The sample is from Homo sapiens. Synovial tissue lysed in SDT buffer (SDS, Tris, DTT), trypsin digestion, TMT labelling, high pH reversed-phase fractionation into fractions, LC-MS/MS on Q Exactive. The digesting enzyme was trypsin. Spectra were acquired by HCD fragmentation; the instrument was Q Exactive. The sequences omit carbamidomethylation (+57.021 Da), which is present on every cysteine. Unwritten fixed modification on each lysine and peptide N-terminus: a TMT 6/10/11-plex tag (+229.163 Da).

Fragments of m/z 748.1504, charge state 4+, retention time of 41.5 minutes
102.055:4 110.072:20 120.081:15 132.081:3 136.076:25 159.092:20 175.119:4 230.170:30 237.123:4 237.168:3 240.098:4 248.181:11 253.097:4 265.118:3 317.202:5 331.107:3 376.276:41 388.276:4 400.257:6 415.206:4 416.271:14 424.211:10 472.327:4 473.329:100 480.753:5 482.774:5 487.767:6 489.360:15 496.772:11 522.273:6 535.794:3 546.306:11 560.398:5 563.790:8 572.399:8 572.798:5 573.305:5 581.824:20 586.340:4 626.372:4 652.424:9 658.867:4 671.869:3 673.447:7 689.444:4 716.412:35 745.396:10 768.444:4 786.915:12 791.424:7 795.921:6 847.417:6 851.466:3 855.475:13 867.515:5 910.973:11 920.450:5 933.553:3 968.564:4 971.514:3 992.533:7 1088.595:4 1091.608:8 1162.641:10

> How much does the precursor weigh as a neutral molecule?
M = (m/z − 1.00728) × 4 = 2988.572 Da.

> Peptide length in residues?
23 residues.

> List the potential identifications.
SVPPSASHVAPTETFTYEWTVPK
Probability: 99%
Next best: -

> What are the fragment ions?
[(473.329, "y_2"), (376.276, "y_1"), (230.170, "cleaved tag"), (136.076, "imm Y"), (581.824, "b_10 2+"), (159.092, "imm W"), (110.072, "imm H"), (120.081, "imm F"), (416.271, "b_2"), (855.475, "b_7"), (786.915, "b_14-H2O 2+"), (496.772, "b_8 2+"), (546.306, "b_9 2+"), (910.973, "b_16-H2O 2+"), (745.396, "b_13 2+"), (1162.641, "b_10"), (572.399, "y_3"), (1091.608, "b_9"), (673.447, "y_4"), (992.533, "b_8"), (487.767, "b_8-H2O 2+"), (795.921, "b_14 2+"), (317.202, "b_1"), (768.444, "b_6"), (102.055, "imm E"), (237.123, "internal TY-CO"), (388.276, "a_2"), (237.168, "y_2 2+"), (265.118, "internal TY"), (671.869, "b_12-H2O 2+")]

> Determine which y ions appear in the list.
y1, y2, y3 and y4.

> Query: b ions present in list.
b1, b2, b6, b7, b8, b9, b10, b13 and b14.

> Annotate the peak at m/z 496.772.
The identity of the m/z 496.772 peak is b_8 2+: the first 8 residues (SVPPSASH), charge 2+.